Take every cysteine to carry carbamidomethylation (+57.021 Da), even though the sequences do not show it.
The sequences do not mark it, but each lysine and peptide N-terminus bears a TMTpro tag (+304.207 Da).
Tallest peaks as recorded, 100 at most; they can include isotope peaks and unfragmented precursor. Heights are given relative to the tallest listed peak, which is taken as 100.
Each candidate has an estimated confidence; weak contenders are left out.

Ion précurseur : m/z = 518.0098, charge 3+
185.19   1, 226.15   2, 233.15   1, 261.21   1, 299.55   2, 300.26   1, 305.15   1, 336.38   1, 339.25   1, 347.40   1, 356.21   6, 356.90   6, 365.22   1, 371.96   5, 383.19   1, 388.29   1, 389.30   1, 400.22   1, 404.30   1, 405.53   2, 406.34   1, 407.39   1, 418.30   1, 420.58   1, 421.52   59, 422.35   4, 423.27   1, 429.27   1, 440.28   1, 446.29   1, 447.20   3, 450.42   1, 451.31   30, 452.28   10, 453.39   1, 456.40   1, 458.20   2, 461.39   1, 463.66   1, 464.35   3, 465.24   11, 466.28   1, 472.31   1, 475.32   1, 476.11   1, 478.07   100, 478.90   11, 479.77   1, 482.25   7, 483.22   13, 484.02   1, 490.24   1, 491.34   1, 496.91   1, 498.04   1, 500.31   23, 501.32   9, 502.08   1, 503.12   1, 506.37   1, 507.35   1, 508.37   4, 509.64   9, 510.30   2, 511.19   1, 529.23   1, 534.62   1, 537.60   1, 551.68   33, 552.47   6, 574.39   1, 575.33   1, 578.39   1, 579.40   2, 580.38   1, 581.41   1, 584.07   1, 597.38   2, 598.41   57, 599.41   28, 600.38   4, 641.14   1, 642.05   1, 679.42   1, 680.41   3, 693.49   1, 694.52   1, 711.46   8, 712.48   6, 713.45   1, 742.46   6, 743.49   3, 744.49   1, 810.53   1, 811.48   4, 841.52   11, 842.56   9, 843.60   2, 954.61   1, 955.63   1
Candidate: VLGPAVIFK
Match probability: 98%
Formula: C63[13C]14H128N12[15N]4O16; Monoisotopic mass: 1551.0045 Da; Explained intensity: 71%; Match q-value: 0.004; Observed mass: 1551.008 Da; Residues the ladder does not order: V1-A5
Interpreted peaks: y1++ (226.15); y3++ (356.21); b5++ (371.96); b6++ (421.52); y1 (451.31); y1 M+1 (452.28); b7++ (478.07); b2-NH3 (500.31); b2-NH3 M+1 (501.32); b8++ (551.68); y2 (598.41); y2 M+1 (599.41); y3 (711.46); b5 (742.46); b5 M+1 (743.49); b6 (841.52)

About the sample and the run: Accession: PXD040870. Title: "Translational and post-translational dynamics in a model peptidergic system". In terms of species, the sample is from Rattus norvegicus. The sample: strain: Sprague Dawley; material: supraoptic nucleus (neuronal cell bodies); group: treatments mixed within TMT plex: control and 48 h water deprivation; fraction: 13. Protease: trypsin. The mass spectrometer used was Orbitrap Fusion Lumos, with CID as the fragmentation method. MS2 resolution: low (0.5 m/z tolerance).